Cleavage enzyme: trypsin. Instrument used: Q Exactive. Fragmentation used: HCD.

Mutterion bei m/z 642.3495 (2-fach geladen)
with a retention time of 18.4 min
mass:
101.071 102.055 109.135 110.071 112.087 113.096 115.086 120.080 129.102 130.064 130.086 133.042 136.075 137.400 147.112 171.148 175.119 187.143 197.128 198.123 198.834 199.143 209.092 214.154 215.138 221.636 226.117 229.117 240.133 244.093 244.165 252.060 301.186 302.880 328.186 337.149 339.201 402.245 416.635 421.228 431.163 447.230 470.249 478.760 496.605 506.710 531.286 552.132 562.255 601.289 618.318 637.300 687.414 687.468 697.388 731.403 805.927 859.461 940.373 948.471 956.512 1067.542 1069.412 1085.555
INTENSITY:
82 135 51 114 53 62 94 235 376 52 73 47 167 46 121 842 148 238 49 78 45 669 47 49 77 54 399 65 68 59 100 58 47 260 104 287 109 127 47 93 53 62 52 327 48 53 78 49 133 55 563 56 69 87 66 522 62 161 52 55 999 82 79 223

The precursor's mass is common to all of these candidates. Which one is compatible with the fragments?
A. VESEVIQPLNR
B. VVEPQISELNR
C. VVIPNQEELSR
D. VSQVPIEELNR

The answer is B, VVEPQISELNR. Ion matches (b and y): 3 for A, 11 for B, 3 for C and 3 for D.

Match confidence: 0.99
Labelled peaks: 101.071 immonium Q; 102.055 immonium E; 112.087 immonium R-NH3; 171.148 a2; 175.119 y1; 198.123 internal PQ-CO; 199.143 b2; 226.117 internal PQ; 229.117 internal VE; 328.186 b3; 339.201 internal PQI; 402.245 y3; 421.228 y7-H2O(2+); 470.249 y8-NH3(2+); 478.760 y8(2+); 531.286 y4; 601.289 y5-NH3; 618.318 y5; 731.403 y6; 859.461 y7; 956.512 y8; 1067.542 y9-H2O; 1085.555 y9